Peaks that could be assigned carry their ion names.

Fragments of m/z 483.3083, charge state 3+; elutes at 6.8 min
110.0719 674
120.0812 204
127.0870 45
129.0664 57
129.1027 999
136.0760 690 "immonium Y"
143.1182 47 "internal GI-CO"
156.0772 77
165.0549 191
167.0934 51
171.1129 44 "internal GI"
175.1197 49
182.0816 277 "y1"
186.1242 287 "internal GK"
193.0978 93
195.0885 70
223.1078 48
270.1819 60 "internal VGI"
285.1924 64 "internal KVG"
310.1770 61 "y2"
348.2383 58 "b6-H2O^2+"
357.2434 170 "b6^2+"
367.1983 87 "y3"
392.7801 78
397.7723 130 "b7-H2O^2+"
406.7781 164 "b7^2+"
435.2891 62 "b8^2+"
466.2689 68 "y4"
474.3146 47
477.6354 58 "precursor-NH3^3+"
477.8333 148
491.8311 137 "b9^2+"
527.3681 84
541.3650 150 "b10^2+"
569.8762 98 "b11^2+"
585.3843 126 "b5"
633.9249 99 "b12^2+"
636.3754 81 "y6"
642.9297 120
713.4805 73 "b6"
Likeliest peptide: AKRTKKVGIVGKY
Posterior probability: 99%
Modifications: none; Error: -0.3 ppm; Bond coverage: 8 of 12; Protein's organism: Hermetia illucens; Measured neutral mass: 1446.903 Da

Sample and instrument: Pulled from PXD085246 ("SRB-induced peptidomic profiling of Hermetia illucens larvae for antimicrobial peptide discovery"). Source organism: Hermetia illucens. Sample details: material: whole larvae; time: fifth-instar larvae, 24 h after challenge; treatment: untreated control; extract: 8 M urea lysate, ultrafiltration filtrate (peptides). Digestion: none; peptides measured without protease treatment. The instrument was Q Exactive HF-X, and the fragmentation method was HCD.